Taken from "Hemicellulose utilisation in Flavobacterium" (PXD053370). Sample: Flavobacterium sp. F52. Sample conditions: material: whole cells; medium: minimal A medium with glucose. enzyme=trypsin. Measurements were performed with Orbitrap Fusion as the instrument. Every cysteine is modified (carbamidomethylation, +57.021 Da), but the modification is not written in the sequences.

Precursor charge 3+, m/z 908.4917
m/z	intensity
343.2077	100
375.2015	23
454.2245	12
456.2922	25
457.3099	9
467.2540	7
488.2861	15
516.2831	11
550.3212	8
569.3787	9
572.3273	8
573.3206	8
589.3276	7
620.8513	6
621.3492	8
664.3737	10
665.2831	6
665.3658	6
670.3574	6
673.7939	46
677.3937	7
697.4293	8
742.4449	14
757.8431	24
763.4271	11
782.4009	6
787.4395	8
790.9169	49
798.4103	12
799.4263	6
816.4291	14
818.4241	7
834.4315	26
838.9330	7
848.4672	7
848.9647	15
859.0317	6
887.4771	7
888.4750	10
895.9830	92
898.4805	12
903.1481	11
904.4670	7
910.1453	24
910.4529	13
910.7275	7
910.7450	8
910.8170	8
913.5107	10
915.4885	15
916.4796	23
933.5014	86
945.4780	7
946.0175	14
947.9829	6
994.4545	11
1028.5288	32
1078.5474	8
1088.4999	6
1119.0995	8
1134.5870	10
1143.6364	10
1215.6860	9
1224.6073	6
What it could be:
- FNILTSSAVPLPIENVDTDQIIPAR [confident, 99%]
Calculated monoisotopic mass: 2722.4541 Da | Precursor error: -0.3 ppm | Matched intensity: 57% | Neutral mass: 2722.453 Da
Peak labels: 343.21 y3, 456.29 y4, 569.38 y5, 697.43 y6, 913.51 y8, 1028.53 y9, 790.92 y14^2, 895.98 y16^2, 375.20 b3, 488.29 b4, 589.33 b5, 834.43 b8, 933.50 b9, 1143.64 b11, 1224.61 y11-17, 782.40 y14-17^2, 887.48 y16-17^2, 816.43 b8-18, 915.49 b9-18, 916.48 b9-17, 454.22 internal PIEN, 550.32 internal PLPIE